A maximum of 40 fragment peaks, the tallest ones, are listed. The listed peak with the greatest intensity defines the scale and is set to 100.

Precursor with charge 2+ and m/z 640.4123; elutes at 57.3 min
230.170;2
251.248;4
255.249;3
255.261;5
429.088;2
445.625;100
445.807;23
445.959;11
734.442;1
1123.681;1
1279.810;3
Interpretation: K[+229.1629]YNVAVK[+229.1629] (tentative, 50%); or [+229.1629]-KYNVAVK[+229.1629] (speculative, 10%)
The site of the modification is ambiguous.
Matched peaks (best match):
tag ion 230.17
b4+ 734.44
parent+ 1279.81

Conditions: Sample: Cyprinodon variegatus. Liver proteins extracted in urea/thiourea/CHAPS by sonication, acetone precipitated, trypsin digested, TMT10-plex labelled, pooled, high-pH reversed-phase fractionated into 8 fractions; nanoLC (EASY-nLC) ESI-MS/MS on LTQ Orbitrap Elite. Experimental condition: run type: fraction series; material: liver; sex: male; TMT mix: 5 ethinyl estradiol 100 ng/L pools and 5 solvent control (DMSO) pools; time: 7 days exposure. Proteolytic enzyme: trypsin. For these measurements the instrument was LTQ Orbitrap Elite.